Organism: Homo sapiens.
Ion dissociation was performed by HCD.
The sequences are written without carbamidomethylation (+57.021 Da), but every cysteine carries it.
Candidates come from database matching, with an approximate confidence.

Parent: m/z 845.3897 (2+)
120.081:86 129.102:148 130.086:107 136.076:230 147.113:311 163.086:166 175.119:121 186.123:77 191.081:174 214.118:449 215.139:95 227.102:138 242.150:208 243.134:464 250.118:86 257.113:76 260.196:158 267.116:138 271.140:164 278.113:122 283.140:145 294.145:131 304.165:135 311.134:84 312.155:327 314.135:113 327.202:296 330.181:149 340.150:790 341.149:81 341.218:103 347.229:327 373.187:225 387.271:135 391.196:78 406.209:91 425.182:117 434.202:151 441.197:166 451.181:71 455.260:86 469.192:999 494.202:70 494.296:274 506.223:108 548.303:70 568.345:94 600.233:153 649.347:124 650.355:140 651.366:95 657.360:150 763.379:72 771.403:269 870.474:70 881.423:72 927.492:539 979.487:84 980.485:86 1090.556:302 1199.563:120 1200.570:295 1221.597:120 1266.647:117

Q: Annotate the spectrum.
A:
b4+: 469.192
b3+: 340.150
y8+: 927.492
LE internal: 243.134
VN internal: 214.118
a3+: 312.155
y3+: 347.229
y1+: 147.113
y9+: 1090.556
y4+: 494.296
y6+: 771.403
imm Y: 136.076
a4+: 441.197
GVN internal: 271.140
y2+: 260.196
b5+: 600.233
YGVN internal: 434.202
y5+: 657.360
y1-H2O+: 129.102
NY internal: 278.113
y10+: 1221.597
NYF internal: 425.182
y1-NH3+: 130.086
LE-CO internal: 215.139
NY-CO internal: 250.118
imm F: 120.081
VN-CO internal: 186.123
b4-H2O+: 451.181
y7+: 870.474

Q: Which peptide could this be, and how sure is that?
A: (-17.03)-QDLEMYGVNYFSIK - 0.90

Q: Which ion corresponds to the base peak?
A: What appears at m/z 469.192 is b4+, namely the first 4 residues (QDLE), charge 1+.

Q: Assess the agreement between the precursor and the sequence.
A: Expected m/z 845.3951; deviation -6.4 ppm.

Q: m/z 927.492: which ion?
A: Ion y8+ is the peak at m/z 927.492: the last 8 residues (GVNYFSIK), charge 1+.

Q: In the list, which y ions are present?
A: y1, y2, y3, y4, y5, y6, y7, y8, y9 and y10.